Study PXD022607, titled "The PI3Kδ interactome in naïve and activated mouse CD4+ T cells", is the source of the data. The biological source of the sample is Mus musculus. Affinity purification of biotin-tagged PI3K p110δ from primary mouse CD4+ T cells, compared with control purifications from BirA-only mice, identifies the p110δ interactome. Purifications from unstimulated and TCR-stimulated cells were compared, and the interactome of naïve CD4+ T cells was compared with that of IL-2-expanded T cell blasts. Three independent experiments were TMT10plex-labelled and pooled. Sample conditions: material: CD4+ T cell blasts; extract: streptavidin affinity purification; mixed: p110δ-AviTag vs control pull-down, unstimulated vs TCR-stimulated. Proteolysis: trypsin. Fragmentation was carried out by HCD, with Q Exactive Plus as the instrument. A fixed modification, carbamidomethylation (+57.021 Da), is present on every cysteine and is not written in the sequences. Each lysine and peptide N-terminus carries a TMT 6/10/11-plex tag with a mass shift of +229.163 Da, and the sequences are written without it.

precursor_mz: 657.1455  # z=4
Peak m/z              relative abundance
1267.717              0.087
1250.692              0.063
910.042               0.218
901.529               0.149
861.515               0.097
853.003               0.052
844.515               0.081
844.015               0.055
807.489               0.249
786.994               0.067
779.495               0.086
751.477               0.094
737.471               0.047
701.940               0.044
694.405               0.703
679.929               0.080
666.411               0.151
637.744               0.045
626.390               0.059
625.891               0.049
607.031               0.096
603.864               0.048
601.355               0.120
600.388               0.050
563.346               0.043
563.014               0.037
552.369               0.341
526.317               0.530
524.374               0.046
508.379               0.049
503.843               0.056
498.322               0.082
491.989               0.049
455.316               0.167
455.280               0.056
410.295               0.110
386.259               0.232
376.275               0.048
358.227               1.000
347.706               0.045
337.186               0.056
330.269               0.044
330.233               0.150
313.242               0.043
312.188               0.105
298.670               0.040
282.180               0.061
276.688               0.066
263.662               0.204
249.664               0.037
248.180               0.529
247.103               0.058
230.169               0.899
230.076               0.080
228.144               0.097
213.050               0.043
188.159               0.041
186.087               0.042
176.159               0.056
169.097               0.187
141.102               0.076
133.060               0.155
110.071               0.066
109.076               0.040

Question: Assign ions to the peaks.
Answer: y(1) = 133.060, y(2) = 247.103, y(10) = 1267.717, y(12)(2+) = 861.515, y(13)(2+) = 910.042, y(13)(3+) = 607.031, b(1) = 358.227, b(2) = 455.280, b(3) = 526.317, b(5) = 694.405, b(6) = 807.489, b(9)(2+) = 679.929, y(2)-17 = 230.076, y(10)-17 = 1250.692, y(12)-17(2+) = 853.003, y(13)-17(2+) = 901.529, a(1) = 330.233, a(3) = 498.322, a(5) = 666.411, a(6) = 779.495, int(PA-28) = 141.102, int(PA) = 169.097, int(AN) = 186.087, int(PAL) = 282.180, int(PAPA) = 337.186, int(PK) = 455.316, int(PPK) = 552.369, whole tag = 230.169

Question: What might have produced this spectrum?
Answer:
  QPAPALPPKPPKPTTVANN, 0.99

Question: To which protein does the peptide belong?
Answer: Phosphatidylinositol 3-kinase regulatory subunit alpha (Pik3r1, P26450), residues 302 to 320.

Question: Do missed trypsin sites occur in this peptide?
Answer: No missed cleavages.

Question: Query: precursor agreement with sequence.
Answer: The m/z calculates to 657.1478, so the error is -3.6 ppm.